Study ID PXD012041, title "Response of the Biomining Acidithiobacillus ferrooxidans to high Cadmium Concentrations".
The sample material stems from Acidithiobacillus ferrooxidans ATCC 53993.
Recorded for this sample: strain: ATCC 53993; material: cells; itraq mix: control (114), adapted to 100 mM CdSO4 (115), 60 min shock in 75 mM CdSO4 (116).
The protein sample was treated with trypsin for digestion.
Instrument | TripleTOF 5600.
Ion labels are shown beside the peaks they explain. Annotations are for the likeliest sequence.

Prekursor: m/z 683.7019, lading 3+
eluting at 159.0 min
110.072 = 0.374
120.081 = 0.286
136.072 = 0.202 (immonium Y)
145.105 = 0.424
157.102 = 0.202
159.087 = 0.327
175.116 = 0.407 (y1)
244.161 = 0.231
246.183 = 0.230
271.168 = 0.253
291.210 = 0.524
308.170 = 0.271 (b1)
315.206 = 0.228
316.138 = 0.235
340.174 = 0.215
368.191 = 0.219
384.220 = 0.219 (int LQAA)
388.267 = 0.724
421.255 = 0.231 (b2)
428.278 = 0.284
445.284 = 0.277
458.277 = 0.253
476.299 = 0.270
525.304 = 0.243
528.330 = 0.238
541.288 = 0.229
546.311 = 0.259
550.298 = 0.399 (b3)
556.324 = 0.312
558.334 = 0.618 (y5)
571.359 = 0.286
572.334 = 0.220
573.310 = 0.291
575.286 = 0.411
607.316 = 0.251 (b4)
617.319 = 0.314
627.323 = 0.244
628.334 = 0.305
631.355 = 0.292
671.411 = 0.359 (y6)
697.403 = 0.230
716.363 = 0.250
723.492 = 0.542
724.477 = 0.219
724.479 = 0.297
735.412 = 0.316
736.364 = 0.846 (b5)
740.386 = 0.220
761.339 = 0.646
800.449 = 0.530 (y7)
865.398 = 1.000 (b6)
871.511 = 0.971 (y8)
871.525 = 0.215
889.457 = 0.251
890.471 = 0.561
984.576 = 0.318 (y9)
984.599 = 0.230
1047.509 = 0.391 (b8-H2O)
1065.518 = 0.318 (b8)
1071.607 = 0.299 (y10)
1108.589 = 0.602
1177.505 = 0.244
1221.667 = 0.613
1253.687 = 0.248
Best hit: [+144.1021]-YLEGEEISIAELQAALR (very high)
Modifications: an iTRAQ 4-plex tag on the N-terminus
Mass error: -3.6 ppm
Intensity explained: 34%
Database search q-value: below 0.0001
Species: Acidithiobacillus ferrooxidans
Residues the ladder does not order: Q13-L16